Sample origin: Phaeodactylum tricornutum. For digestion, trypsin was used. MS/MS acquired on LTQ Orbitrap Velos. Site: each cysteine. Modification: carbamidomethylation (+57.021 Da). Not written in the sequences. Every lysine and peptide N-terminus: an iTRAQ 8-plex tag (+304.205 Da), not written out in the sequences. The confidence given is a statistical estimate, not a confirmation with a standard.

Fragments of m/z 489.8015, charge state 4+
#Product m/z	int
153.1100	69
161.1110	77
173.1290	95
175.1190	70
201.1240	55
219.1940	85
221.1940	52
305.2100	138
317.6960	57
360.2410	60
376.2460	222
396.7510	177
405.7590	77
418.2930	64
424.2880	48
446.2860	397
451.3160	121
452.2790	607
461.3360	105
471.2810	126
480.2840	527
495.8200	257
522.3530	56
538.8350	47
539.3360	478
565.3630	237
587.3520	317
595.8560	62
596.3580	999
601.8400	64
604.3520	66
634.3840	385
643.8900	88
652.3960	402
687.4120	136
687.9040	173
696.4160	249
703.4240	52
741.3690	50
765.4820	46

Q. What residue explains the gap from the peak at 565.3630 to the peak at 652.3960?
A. Observed difference: 87.0330. Matching residue: serine (S). Residue mass: 87.0320.

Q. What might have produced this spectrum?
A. FLSLNSVGNIKR
Estimated confidence: 0.99

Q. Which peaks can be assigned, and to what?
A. 175.1190 = y1+ | 446.2860 = y5++ | 495.8200 = y6++ | 539.3360 = y7++ | 596.3580 = y8++ | 696.4160 = y10++ | 452.2790 = b1+ | 565.3630 = b2+ | 652.3960 = b3+ | 765.4820 = b4+ | 587.3520 = y8-H2O++ | 643.8900 = y9-H2O++ | 687.4120 = y10-H2O++ | 687.9040 = y10-NH3++ | 634.3840 = b3-H2O+ | 424.2880 = a1+ | 173.1290 = int. LS-CO | 201.1240 = int. LS | 305.2100 = cleaved tag

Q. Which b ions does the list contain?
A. b1, b2, b3 and b4.

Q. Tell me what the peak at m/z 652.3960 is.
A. m/z: 652.3960 | Ion: b3+ | Description: the first 3 residues (FLS), charge 1+